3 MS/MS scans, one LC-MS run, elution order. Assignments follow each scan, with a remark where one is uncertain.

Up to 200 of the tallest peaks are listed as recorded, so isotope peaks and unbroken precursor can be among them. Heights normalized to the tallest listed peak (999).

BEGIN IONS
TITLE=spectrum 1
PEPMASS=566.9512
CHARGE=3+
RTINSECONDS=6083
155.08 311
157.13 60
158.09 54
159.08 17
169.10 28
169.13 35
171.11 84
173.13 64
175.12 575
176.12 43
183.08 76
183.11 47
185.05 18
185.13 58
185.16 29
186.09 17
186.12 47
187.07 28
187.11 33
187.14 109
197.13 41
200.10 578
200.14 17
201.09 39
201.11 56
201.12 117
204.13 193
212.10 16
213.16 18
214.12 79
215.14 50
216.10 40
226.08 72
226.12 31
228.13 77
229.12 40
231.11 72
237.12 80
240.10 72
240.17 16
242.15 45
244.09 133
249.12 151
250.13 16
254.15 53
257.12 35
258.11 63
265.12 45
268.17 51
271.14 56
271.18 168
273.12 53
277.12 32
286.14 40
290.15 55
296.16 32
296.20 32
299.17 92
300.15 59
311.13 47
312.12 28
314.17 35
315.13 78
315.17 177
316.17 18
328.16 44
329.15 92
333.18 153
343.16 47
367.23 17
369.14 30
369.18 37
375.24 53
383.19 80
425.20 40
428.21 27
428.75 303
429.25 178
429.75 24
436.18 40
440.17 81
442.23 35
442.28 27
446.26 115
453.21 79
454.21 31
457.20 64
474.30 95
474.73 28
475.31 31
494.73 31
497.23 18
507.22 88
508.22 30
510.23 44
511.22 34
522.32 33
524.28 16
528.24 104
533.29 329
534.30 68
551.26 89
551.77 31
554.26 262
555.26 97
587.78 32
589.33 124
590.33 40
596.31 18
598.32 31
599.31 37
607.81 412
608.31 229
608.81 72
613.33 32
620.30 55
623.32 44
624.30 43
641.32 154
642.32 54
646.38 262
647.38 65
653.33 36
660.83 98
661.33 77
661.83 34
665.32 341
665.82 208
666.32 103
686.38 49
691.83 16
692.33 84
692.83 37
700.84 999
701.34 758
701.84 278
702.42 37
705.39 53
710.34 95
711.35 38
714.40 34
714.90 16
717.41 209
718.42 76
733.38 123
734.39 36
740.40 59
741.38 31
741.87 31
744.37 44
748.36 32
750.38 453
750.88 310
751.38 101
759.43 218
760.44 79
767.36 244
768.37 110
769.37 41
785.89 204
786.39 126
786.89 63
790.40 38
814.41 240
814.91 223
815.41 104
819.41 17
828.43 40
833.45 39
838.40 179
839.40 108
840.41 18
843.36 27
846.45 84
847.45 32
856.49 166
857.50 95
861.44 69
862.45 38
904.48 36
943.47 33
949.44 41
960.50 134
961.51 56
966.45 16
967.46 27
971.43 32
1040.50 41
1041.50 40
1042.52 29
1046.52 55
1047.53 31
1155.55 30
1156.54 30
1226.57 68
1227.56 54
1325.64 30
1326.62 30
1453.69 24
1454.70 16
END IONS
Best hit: no reliable match
Neutral mass: 1697.832 Da
Seems to contain ions of: AQQEALVNEALSIEGK (3+, m/z 567.30): b2 200.10, y2 204.13, b3 328.16, y3 333.18, y4 446.26, b4 457.20, b5 528.24, y5 533.29, b6 641.32, y6 646.38, y7 717.41, b7 740.40, y8 846.45, y9 960.50

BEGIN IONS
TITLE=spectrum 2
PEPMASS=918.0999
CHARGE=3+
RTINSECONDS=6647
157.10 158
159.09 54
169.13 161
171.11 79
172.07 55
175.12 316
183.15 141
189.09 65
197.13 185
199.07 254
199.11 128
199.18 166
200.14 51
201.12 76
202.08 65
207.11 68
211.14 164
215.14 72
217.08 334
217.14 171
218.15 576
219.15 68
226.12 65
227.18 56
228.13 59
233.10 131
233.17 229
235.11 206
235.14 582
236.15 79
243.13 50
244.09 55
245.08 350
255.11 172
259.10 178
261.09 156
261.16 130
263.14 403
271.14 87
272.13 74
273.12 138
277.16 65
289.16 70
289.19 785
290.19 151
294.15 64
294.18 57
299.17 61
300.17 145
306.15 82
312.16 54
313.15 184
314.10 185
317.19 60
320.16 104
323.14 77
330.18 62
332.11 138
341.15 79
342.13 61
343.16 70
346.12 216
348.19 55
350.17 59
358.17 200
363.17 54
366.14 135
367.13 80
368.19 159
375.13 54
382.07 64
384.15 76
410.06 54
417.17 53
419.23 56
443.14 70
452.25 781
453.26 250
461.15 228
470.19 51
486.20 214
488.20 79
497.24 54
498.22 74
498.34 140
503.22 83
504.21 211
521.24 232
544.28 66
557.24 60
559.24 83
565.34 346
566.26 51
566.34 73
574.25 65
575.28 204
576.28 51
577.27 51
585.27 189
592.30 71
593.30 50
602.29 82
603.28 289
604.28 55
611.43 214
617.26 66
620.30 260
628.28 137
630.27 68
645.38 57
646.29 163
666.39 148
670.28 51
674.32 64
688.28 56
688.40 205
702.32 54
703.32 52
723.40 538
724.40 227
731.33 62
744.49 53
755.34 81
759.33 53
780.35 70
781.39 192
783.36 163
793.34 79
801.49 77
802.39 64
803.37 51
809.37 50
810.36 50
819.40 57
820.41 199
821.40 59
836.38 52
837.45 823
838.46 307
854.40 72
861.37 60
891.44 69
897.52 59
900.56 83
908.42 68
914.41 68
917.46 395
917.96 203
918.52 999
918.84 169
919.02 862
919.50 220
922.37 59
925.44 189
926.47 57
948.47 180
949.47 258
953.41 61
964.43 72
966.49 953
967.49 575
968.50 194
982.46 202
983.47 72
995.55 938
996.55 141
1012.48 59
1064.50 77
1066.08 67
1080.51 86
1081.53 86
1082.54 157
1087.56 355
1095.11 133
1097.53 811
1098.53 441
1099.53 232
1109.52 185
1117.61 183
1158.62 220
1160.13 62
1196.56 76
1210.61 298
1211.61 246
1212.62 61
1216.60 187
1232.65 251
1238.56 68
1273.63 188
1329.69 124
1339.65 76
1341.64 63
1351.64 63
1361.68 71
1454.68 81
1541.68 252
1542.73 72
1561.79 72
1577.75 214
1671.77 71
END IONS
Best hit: not identified
Neutral mass: 2751.278 Da
Seems to contain ions of: YVSNGVYAAGVDTDELMENGTLYAAK (3+, m/z 917.76): y2 218.15, b2 263.14, y3 289.19, b3 350.17, y4 452.25, b5 521.24, y5 565.34, b6 620.30, y6 666.39, y7 723.40, y8 837.45, b9 925.44, y9 966.49, b10 982.46, b11 1081.53, y10 1097.53, b12 1196.56, y11 1210.61, y12 1339.65, y13 1454.68, b15 1541.68

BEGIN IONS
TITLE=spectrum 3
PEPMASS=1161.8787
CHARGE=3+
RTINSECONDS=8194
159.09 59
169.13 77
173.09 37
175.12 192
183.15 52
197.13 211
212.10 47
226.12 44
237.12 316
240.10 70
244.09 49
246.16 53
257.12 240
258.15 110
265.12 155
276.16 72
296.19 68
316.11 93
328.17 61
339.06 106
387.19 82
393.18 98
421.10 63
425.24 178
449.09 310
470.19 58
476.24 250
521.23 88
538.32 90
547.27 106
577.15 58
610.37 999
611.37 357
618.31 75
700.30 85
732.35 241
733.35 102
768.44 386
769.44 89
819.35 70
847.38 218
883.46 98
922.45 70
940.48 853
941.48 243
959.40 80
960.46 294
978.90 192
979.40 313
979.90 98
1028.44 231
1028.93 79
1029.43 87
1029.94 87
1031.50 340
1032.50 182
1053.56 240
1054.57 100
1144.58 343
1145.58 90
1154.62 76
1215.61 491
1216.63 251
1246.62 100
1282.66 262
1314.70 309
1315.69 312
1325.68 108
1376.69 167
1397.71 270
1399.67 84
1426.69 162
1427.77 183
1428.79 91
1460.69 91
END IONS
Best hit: not identified
Neutral mass: 3482.614 Da

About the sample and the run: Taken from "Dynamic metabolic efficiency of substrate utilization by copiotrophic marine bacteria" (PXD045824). Species listed for the study: Alteromonas macleodii and Ruegeria pomeroyi DSS-3. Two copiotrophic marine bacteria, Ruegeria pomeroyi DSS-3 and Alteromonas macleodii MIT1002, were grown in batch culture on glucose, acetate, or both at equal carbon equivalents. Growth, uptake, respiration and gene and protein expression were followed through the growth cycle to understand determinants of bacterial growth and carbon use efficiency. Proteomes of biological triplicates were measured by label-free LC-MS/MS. Conditions of this sample: strain: DSS-3; material: cells; medium: acetate. Digestion of the proteins employed trypsin. Instrument: Orbitrap Fusion.